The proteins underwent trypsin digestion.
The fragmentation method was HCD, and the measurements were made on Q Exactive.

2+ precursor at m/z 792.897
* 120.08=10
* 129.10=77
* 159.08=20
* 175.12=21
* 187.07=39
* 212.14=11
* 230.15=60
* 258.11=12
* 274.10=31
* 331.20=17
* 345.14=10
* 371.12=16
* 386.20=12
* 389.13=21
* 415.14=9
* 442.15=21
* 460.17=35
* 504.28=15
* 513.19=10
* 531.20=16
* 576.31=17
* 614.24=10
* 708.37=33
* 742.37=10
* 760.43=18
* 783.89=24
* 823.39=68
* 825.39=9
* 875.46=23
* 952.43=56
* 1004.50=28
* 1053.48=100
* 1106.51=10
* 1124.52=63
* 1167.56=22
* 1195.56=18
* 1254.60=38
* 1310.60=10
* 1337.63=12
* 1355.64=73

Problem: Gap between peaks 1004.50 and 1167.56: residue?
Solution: The peaks are 163.06 apart, matching tyrosine (Y) with residue mass 163.06.

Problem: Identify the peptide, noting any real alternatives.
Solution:
1. TKTSYEDAINSLSR 0.99

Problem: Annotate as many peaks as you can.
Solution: 175.12 [y1] | 212.14 [b2-H2O] | 230.15 [b2] | 331.20 [b3] | 386.20 [AINS internal] | 576.31 [y5] | 742.37 [y13²⁺] | 760.43 [y7] | 783.89 [prec-H2O²⁺] | 875.46 [y8] | 1004.50 [y9] | 1106.51 [b10-NH3] | 1167.56 [y10] | 1254.60 [y11] | 1337.63 [y12-H2O] | 1355.64 [y12]

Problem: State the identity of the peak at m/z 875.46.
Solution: At m/z 875.46 the ion is y8, which denotes the last 8 residues (DAINSLSR), charge 1+.

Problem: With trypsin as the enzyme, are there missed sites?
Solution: The chain stayed uncut after K2, which makes 1.